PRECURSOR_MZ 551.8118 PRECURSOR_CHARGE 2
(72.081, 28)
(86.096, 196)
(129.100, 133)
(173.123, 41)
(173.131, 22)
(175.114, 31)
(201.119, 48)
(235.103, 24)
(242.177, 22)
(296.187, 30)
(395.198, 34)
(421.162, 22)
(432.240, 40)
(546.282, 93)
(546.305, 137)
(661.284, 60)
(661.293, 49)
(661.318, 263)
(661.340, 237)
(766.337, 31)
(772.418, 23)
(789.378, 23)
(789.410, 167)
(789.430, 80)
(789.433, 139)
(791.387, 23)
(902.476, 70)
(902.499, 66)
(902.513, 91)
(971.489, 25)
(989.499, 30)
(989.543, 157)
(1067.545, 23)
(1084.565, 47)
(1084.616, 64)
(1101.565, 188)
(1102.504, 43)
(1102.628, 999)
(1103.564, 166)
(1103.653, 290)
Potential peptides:
1) LSLKDNGVTR | 99%
Calculated monoisotopic mass: 1101.6142 Da
Precursor mass error: -4.7 ppm
Intensity explained: 28%
Bond coverage: 7 of 9
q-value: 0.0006
Protein: Aldehyde-alcohol dehydrogenase (Lreu_0321, A5VIB7)
Protein positions: 821-830
Species: Limosilactobacillus reuteri
Observed mass: 1101.609 Da
Ions assigned: 72.081 imm. V | 86.096 imm. L/I | 173.131 a2 | 175.114 y1 | 201.119 b2 | 296.187 b3-H2O | 395.198 y7++ | 432.240 y4 | 546.305 y5 | 661.318 y6 | 772.418 y7-NH3 | 789.430 y7 | 902.499 y8 | 971.489 y9-H2O | 989.543 y9

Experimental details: Sample conditions: organism: Lactobacillus reuteri; strain: ATCC 23272; material: cell pellet; time: 60 h growth; medium: MRS broth, anaerobic. Digestion was done with trypsin. Note that the instrument was TripleTOF 5600.